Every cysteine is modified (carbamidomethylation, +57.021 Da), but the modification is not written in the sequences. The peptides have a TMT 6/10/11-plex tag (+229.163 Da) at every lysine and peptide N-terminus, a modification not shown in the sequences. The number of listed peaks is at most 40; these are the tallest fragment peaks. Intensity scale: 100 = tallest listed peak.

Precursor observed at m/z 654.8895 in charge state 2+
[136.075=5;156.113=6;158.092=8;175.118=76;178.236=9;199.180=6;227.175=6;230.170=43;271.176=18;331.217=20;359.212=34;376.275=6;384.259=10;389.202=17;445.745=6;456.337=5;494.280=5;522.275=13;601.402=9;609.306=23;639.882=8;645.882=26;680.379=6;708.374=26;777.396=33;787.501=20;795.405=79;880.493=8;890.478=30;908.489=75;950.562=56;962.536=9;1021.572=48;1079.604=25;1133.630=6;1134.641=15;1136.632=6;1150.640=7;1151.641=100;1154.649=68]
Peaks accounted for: immonium Y = 136.075, y1-17 = 158.092, y1 = 175.118, LL-28 internal = 199.180, LL internal = 227.175, intact tag = 230.170, y2-17 = 271.176, a1 = 331.217, b1 = 359.212, y3-17 = 384.259, a2 = 494.280, b2 = 522.275, y5 = 601.402, b3 = 609.306, prec-18(2+) = 645.882, a4 = 680.379, b4 = 708.374, b5-18 = 777.396, y7 = 787.501, b5 = 795.405, a6 = 880.493, b6-18 = 890.478, b6 = 908.489, y8 = 950.562, b7 = 1021.572
Sequence: EYSVSLLLR (99%)
Modifications: only the fixed ones; Formula: C57[13C]4H102N13[15N]O17; Theoretical neutral mass: 1307.7652 Da; Explained intensity: 70%; From protein: Albumin (ALB, P49064); Protein's organism: Felis catus; Precursor neutral mass: 1307.764 Da

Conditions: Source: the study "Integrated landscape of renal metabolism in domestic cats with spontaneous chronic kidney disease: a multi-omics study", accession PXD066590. The sample material stems from Felis catus. enzyme=trypsin. The peptides were measured on Orbitrap Fusion Lumos.